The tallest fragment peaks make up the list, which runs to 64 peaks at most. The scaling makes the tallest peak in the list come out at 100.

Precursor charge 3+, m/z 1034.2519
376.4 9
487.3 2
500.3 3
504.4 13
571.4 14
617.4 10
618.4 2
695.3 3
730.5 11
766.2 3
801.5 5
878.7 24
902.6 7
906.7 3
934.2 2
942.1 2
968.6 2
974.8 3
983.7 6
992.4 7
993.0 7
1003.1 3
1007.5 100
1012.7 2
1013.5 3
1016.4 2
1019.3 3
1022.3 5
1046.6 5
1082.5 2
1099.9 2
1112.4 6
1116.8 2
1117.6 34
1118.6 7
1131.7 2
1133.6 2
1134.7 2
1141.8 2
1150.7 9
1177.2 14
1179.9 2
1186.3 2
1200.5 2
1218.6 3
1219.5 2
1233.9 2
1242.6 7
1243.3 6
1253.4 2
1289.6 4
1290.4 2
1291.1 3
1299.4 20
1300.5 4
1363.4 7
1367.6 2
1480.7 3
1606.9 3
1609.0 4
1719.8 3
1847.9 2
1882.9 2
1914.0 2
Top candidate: (+229.16)-AAQAPPLPAAPPNTDAVASTQTALLQK(+229.16) (0.99)
PTMs: a TMT 6/10/11-plex tag on the N-terminus and a TMT 6/10/11-plex tag on K27; Elemental formula: C132[13C]8H232N34[15N]2O42; Precursor error: +0.2 ppm; Share of listed intensity explained: 55%; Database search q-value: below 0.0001; Observed mass: 3099.734 Da; Residues whose order the peaks leave open: A1-Q3, P5-L7, P8-A9, P11-V17, T20-Q21
Peak identities: 1117.6 b10; 878.7 b7; 1299.4 b25^2+; 571.4 b4; 1177.2 b23-H2O^2+; 504.4 y2; 730.5 y4; 617.4 y3; 376.4 y1; 1150.7 b22^2+; 1242.6 b24^2+; 1118.6 b10 M+1; 993.0 y17^2+; 902.6 y6; 1363.4 b26^2+; 983.7 y17-H2O^2+; 1046.6 b9; 801.5 y5; 1289.6 y10; 1013.5 y7-NH3; 906.7 b17^2+; 1218.6 y9; 500.3 b3; 1186.3 b23^2+; 487.3 y2-NH3; 1131.7 y8; 1219.5 y9 M+1; 618.4 y3 M+1

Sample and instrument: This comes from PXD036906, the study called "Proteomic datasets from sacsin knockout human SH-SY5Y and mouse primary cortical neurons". The sample was prepared from Mus musculus. Cleavage enzyme: trypsin. Dissociation method: CID. Fragments were measured at unit resolution, so match them within 0.5 m/z.